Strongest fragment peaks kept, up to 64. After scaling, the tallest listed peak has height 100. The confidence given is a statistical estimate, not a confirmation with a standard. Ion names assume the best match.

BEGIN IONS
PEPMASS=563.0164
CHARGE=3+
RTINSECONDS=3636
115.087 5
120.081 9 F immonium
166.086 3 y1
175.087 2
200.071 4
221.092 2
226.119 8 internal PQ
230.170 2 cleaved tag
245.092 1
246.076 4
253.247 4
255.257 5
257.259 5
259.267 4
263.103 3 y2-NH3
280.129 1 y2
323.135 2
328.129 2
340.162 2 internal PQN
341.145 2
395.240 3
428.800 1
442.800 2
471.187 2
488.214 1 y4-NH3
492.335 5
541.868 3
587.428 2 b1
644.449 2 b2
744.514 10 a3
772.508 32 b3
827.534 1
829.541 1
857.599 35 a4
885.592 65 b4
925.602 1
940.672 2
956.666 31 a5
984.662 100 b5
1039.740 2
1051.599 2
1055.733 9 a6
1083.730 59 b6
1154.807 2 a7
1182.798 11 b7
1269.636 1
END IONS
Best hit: [+229.1629]-K[+229.1629]GQLVVVPQNF [99%]
Mods: a TMT 6/10/11-plex tag on the N-terminus and a TMT 6/10/11-plex tag on K1; Monoisotopic mass: 1686.0234 Da; Backbone bonds with an ion: 9 of 10; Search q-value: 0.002; Measured neutral mass: 1686.027 Da; Cleavage: one end was not made by the enzyme

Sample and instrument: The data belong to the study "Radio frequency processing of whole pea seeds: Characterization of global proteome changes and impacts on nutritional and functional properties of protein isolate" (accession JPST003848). The origin of the sample is Lathyrus oleraceus subsp. oleraceus. The sample: material: seed protein isolate. Proteolysis was carried out with trypsin. The measurements were made on Q Exactive.